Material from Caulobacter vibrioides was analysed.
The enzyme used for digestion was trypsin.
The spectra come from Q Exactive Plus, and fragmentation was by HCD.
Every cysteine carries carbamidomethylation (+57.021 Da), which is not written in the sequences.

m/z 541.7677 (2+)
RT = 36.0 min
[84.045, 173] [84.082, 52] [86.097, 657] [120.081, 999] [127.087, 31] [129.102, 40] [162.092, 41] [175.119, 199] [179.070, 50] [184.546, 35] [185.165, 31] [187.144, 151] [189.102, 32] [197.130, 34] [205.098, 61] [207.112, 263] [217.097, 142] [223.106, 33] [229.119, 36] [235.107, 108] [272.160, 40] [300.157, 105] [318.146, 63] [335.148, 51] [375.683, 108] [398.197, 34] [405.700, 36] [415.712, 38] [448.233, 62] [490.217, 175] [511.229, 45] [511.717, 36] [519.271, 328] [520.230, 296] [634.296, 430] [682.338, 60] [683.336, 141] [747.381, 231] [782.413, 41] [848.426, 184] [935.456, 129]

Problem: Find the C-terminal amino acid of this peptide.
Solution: Residue: arginine (R).

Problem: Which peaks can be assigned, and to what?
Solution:
- 175.119: y1 +R
- 335.148: y2 +C
- 448.233: y3 +L
- 519.271: y4 +A
- 634.296: y5 +D
- 747.381: y6 +L
- 848.426: y7 +T
- 935.456: y8 +S
- 235.107: b2 +FS
- 415.712: y7-H2O(2+)
- 217.097: b2-H2O
- 318.146: b3-H2O
- 207.112: a2
- 229.119: int LD
- 300.157: int LDA
- 86.097: imm(L/I)
- 120.081: imm(F)

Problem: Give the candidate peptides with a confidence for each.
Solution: FSTLDALCR - 0.99

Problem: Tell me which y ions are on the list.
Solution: y1, y2, y3, y4, y5, y6, y7 and y8.

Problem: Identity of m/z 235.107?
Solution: That peak, m/z 235.107, is b2: the first 2 residues (FS), charge 1+.